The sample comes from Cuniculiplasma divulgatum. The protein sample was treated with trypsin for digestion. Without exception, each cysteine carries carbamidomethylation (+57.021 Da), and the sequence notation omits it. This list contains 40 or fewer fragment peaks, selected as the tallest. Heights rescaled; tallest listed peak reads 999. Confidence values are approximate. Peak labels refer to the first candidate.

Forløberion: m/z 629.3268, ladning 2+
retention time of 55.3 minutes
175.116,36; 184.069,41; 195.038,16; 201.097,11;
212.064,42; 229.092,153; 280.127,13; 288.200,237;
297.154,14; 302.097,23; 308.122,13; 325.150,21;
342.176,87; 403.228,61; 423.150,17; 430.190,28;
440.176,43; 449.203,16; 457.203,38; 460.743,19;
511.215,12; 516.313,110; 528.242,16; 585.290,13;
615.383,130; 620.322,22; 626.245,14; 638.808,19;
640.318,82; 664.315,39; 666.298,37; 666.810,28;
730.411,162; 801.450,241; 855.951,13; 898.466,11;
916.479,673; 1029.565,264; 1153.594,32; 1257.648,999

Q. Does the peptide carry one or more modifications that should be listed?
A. No, none.

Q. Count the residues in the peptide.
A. 11 residues long.

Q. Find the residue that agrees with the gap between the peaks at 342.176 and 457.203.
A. The gap comes to 115.027. The residue that fits is aspartate (D), residue mass 115.027.

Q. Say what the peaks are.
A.
1257.65	p
916.48	y8
1029.57	y9
801.45	y7
288.20	y2
730.41	y6
229.09	b2
615.38	y5
516.31	y4
342.18	b3
403.23	y3
440.18	b4-NH3
212.06	b2-NH3
457.20	b4
175.12	y1
302.10	internal-DAD
620.32	p-H2O^2
325.15	b3-NH3
528.24	b5
626.25	b6-NH3
511.22	b5-NH3
898.47	y8-H2O
201.10	a2

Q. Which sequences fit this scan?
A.
1. NNLDADVIDLR [99%]

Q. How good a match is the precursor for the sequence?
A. Error in ppm: +2.4 (calculated m/z 629.3253).